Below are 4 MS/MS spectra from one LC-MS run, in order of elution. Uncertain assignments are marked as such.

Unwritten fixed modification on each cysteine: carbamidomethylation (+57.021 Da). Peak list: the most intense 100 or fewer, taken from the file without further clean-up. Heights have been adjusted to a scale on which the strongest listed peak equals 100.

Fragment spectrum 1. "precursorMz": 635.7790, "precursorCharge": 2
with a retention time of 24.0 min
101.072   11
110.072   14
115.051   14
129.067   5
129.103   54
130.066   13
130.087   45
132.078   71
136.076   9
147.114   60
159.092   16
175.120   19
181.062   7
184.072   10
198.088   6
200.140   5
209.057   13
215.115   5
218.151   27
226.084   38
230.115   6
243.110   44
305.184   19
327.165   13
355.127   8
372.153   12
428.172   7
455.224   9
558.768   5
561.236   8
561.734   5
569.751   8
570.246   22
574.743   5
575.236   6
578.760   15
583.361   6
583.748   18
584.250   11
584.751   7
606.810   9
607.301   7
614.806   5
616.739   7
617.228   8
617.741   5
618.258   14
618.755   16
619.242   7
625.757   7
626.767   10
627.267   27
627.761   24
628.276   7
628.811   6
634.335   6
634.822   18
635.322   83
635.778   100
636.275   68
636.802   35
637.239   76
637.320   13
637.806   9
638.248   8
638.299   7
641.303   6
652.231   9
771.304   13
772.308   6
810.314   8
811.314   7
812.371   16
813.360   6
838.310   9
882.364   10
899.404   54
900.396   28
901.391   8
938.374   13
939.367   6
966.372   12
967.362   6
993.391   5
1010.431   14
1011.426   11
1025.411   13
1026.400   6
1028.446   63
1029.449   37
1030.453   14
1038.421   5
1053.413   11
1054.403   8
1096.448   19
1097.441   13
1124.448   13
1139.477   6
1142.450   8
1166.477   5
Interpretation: no peptide assigned
Observed mass: 1269.543 Da

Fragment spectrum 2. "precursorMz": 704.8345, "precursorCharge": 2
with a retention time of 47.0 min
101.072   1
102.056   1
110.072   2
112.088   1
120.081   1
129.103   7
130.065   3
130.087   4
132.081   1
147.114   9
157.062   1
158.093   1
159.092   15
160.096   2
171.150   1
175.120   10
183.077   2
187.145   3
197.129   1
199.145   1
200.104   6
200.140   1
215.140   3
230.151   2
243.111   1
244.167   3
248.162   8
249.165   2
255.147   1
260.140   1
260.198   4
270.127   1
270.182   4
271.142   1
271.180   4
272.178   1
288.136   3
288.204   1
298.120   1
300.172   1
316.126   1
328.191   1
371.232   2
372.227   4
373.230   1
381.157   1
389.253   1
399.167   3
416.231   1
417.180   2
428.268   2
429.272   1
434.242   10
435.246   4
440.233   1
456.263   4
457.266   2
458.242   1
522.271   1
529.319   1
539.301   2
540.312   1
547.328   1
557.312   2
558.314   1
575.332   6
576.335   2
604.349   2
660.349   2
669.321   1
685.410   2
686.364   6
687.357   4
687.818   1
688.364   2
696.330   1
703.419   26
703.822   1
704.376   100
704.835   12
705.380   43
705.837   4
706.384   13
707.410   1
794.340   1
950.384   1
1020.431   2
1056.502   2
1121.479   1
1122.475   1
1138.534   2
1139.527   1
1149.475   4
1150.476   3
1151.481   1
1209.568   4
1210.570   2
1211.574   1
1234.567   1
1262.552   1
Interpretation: AQAGEEVSPEELK with a sodium ion in place of a proton (+21.982 Da) (unlocalised) (90%)
Observed mass: 1407.654 Da
Peak identities: 101.072: imm Q | 102.056: imm E | 129.103: y1-H2O | 130.087: y1-NH3 | 147.114: y1 | 183.077: b2-NH3 | 200.104: b2 | 260.198: y2 | 271.142: b3 | 371.232: y3-H2O | 669.321: y12^2 | 696.330: precursor-NH3^2 | 704.835: precursor^2 | 1020.431: b10 | 1121.479: a11 | 1122.475: a11 iso1 | 1138.534: y10 | 1149.475: b11 | 1150.476: b11 iso1 | 1151.481: b11 iso2 | 1209.568: y11 | 1210.570: y11 iso1 | 1211.574: y11 iso2 | 1234.567: a12 | 1262.552: b12

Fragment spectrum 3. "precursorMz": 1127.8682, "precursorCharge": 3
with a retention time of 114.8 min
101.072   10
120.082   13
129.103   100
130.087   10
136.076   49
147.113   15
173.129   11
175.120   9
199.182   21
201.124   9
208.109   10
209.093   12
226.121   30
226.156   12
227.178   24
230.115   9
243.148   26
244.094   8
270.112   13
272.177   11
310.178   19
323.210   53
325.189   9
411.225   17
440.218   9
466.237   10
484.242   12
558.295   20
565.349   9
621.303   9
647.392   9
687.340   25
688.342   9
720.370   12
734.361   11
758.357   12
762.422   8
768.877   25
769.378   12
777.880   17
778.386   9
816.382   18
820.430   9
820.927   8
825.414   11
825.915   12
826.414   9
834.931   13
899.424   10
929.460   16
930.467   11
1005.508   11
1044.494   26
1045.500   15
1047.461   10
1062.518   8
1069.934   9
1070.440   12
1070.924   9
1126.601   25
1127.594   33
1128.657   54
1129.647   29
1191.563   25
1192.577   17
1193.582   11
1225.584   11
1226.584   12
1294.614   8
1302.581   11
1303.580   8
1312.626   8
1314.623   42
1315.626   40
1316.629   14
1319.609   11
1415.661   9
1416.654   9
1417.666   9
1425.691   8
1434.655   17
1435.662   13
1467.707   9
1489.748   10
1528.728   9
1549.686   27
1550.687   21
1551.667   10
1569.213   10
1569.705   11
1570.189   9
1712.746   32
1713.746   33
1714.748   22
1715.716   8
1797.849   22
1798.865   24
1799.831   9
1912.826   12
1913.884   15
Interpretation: KNPPKPQVDENGYSIYDDQFDLEEFTYK isolated at M+2 (98%)
Share of listed intensity explained: 54%; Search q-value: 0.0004; Observed mass: 3380.583 Da (M+2 peak)
Peak identities: 101.072: imm Q | 120.082: imm F | 129.103: y1-H2O | 130.087: y1-NH3 | 136.076: imm Y | 147.113: y1 | 226.121: b2-NH3 | 243.148: b2 | 310.178: y2 | 323.210: int(PPK) | 325.189: int(PQV) | 411.225: y3 | 440.218: int(PQVD) | 558.295: y4 | 565.349: b5 | 647.392: int(PPKPQV) | 687.340: y5 | 688.342: y5 iso1 | 734.361: b13^2 | 768.877: b14-H2O^2 | 769.378: b14-H2O^2 iso1 | 777.880: b14^2 | 778.386: b14^2 iso1 | 816.382: y6 | 825.414: b15-H2O^2 | 825.915: b15-H2O^2 iso1 | 826.414: b15-H2O^2 iso2 | 929.460: y7 | 930.467: y7 iso1 | 1044.494: y8 | 1045.500: y8 iso1 | 1191.563: y9 | 1302.581: y10-NH3 | 1303.580: y10-NH3 iso1 | 1319.609: y10 | 1434.655: y11 | 1435.662: y11 iso1 | 1467.707: b13 | 1549.686: y12 | 1550.687: y12 iso1 | 1569.213: y26^2 | 1569.705: y26^2 iso1 | 1712.746: y13 | 1713.746: y13 iso1 | 1714.748: y13 iso2 | 1912.826: y15

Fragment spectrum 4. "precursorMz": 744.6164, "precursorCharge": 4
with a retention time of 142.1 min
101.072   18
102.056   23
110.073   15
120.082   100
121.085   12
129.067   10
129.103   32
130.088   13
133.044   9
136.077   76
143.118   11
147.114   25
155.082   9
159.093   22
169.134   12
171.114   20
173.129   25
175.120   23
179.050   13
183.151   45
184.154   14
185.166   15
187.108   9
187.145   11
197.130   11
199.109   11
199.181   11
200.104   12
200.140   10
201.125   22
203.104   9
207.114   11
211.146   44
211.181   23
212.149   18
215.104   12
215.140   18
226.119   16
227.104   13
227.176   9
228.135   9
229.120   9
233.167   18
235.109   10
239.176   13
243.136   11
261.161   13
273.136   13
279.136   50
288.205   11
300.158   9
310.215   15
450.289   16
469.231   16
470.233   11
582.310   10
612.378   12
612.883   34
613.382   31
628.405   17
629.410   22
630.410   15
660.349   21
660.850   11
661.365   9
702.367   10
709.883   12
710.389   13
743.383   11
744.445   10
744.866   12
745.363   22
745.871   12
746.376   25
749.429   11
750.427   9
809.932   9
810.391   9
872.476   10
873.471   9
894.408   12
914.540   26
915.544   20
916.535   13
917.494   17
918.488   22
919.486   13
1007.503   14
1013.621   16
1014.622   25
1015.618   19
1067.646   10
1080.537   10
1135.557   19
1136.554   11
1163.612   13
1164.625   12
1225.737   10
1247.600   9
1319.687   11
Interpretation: NWGNDVDQGLEQAQVGVYQAVHDFRK isolated at M+2 (75%); alternatively N[+0.9840]WGNDVDQGLEQAQVGVYQAVHDFRK isolated at M+1 (5%)
Either deamidation, or the instrument picked a heavier isotope.
Observed mass: 2974.436 Da (M+2 peak)
Peak identities (best match): 101.072: imm Q | 102.056: imm E | 110.073: imm H | 120.082: imm F | 121.085: imm F iso1 | 129.103: y1-H2O | 130.088: y1-NH3 | 136.077: imm Y | 147.114: y1 | 159.093: imm W | 273.136: a2 | 300.158: int(GLE) | 450.289: y3 | 582.310: y9^2 | 660.349: y11^2 | 660.850: y11^2 iso1 | 702.367: y5 | 709.883: y12^2 | 710.389: y12^2 iso1 | 872.476: y7 | 873.471: y7 iso1 | 1135.557: y20-H2O^2 | 1163.612: y9 | 1164.625: y9 iso1 | 1319.687: y11

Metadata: The specimen is from Candida albicans. enzyme=trypsin. Run on LTQ Orbitrap Elite, fragmented with HCD.